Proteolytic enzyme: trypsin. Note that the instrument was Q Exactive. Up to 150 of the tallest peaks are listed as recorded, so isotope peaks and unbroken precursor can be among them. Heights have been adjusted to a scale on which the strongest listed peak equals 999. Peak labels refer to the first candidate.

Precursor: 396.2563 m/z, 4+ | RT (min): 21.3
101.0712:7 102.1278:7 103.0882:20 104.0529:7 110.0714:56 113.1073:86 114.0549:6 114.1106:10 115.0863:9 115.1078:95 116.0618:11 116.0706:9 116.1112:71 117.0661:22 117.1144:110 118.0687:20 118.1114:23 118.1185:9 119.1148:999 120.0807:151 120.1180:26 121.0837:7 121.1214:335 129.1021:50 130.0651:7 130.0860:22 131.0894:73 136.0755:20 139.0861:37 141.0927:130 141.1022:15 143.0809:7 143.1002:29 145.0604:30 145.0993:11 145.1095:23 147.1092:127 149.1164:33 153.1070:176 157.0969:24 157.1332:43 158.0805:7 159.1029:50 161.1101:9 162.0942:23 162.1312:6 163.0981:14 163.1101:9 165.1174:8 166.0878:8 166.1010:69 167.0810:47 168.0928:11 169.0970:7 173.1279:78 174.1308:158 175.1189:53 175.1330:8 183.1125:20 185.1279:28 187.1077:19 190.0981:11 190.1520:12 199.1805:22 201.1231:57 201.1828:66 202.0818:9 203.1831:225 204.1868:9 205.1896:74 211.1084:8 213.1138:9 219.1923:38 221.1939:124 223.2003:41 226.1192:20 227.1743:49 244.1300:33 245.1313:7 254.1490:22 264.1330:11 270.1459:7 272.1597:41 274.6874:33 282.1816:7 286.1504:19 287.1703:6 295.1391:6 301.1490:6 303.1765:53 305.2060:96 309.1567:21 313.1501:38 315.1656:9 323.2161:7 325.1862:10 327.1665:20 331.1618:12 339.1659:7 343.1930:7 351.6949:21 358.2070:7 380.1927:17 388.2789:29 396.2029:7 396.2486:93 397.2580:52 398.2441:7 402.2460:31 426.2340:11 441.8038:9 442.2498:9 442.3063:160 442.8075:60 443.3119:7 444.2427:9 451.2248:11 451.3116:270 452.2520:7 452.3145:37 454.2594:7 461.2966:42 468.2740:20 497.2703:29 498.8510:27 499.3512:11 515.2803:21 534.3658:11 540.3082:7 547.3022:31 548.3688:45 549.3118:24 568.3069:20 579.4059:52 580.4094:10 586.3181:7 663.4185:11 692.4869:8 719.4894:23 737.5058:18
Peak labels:
mz,ion
451.31,y1 +K(itraq8)
442.31,y2++ +K(itraq8)
498.85,y3++ +L
534.37,y4++ +A
719.49,y8++
145.06,b2 +SG
244.13,b3 +V
331.16,b4 +S
444.24,b5 +L
515.28,b6 +A
586.32,b7 +A
226.12,b3-H2O
313.15,b4-H2O
426.23,b5-H2O
497.27,b6-H2O
568.31,b7-H2O
113.11,reporter ion
114.11,reporter ion
115.11,reporter ion
116.11,reporter ion
117.11,reporter ion
118.11,reporter ion
118.12,reporter ion
119.11,reporter ion
120.12,reporter ion
121.12,reporter ion
245.13,b3 isotope
442.81,y2++ isotope
443.31,y2++ 2nd isotope
452.31,y1 isotope
499.35,y3++ isotope
Candidate: SGVSLAALK(itraq8)K(itraq8)
Match probability: 0.90
Calculated mass: 1581.0075 Da | Intensity explained: 43% | Bonds covered: 8 of 9 | Neutral mass: 1580.996 Da | Stretches of unproven order: S1-G2